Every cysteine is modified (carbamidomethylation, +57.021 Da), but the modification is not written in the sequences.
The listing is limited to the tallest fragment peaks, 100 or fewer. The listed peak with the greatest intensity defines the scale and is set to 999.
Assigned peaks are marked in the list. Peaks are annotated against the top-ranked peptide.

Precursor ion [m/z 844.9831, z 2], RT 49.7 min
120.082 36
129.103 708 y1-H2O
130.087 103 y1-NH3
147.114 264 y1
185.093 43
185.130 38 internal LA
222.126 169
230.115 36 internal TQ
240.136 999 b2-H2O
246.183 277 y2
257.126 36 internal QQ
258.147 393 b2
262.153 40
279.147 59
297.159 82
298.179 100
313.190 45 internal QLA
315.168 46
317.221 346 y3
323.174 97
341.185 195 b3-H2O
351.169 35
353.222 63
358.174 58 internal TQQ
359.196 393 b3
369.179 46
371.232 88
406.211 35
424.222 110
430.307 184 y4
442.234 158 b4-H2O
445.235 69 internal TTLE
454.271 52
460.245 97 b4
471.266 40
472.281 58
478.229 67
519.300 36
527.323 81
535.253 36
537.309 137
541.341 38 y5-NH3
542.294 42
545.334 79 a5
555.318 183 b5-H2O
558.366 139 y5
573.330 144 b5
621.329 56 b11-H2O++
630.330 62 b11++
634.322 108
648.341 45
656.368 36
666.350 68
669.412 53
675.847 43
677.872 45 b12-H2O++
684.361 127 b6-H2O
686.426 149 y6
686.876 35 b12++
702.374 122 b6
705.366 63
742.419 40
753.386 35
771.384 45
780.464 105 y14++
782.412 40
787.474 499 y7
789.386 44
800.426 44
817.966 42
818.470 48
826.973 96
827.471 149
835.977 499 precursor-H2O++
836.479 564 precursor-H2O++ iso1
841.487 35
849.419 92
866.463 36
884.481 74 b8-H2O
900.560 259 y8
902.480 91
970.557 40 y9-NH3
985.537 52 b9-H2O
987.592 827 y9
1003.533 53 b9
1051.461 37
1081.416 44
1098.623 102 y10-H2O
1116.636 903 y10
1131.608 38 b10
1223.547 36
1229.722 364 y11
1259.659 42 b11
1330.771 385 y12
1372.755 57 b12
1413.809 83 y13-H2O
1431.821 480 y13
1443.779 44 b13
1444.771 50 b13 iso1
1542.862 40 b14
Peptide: EKTTLESLTQQLAVK (99%)
Modified residues: none
Calculated mass: 1687.9356 Da
Precursor error: +9.5 ppm
Explained intensity: 79%
Cleavages seen: 14 of 14
Source protein: Transcription factor SOX-5 (SOX5, P35711)
Species: Homo sapiens
Stretches of unproven order: none

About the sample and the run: Taxon: Homo sapiens. Digestion enzyme: trypsin. Fragmentation | HCD.